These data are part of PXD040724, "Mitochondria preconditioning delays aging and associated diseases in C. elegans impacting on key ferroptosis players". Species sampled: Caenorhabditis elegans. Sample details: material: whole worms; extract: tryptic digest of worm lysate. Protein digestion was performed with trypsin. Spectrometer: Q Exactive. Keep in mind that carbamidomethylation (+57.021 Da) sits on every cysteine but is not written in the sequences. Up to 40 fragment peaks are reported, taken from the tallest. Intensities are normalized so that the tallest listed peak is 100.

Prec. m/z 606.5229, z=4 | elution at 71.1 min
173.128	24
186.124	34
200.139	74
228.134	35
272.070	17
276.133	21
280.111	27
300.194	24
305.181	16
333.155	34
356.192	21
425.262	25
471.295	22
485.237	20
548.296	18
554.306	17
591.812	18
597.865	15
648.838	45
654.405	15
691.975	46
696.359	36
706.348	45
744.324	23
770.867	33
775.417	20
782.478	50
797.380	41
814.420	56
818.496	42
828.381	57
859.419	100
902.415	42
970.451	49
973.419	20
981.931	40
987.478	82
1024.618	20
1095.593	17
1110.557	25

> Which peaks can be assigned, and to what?
y3 at 425.26 | y4 at 554.31 | y6 at 797.38 | y9 at 1095.59 | y9^2 at 548.30 | y10^2 at 591.81 | y11^2 at 648.84 | y12^2 at 706.35 | y13^2 at 770.87 | y14^2 at 828.38 | y16^2 at 981.93 | b3 at 333.16 | y16-NH3^2 at 973.42

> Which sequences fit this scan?
NAFQCFDEDNSGKLNEEHLR
Conf.: high

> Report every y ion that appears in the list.
y3, y4, y6, y9, y10, y11, y12, y13, y14 and y16.

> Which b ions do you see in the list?
b3.